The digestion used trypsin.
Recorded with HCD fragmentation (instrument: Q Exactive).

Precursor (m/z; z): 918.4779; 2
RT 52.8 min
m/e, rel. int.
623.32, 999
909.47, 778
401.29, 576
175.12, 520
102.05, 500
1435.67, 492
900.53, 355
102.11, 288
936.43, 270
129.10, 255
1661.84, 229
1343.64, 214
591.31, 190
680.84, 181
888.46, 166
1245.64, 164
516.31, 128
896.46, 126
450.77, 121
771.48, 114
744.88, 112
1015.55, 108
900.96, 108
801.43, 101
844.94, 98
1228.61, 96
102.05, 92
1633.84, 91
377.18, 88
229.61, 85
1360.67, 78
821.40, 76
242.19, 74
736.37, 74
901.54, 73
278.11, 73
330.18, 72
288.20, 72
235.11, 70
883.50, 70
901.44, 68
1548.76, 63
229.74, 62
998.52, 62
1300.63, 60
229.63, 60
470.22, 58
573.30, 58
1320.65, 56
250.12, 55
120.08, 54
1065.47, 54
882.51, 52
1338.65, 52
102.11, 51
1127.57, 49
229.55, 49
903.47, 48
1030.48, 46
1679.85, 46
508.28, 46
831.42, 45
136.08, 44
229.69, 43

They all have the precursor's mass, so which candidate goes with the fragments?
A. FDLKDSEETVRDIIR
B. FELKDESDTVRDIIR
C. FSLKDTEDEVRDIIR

Option C: FSLKDTEDEVRDIIR. b and y ions matched to peaks: 12 for A, 12 for B and 26 for C.

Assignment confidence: 99%
Fragment matches: y1+ (175.12); y2+ (288.20); y3+ (401.29); y4+ (516.31); y6+ (771.48); y7+ (900.53); y7++ (450.77); y8+ (1015.55); y8++ (508.28); y10+ (1245.64); y10++ (623.32); y11+ (1360.67); y11++ (680.84); y12++ (744.88); y13++ (801.43); y14++ (844.94); b2+ (235.11); b5+ (591.31); b7+ (821.40); b8+ (936.43); b9+ (1065.47); b11+ (1320.65); b12+ (1435.67); b13+ (1548.76); b14+ (1661.84); b14++ (831.42); y7-H2O+ (882.51); y7-NH3+ (883.50); y8-NH3+ (998.52); y9-NH3+ (1127.57); y10-NH3+ (1228.61); y11-NH3+ (1343.64); y12-NH3++ (736.37); b3-H2O+ (330.18); b5-H2O+ (573.30); a14+ (1633.84); precursor-H2O++ (909.47); internal-LK (242.19); imm. E (102.05); imm. F (120.08)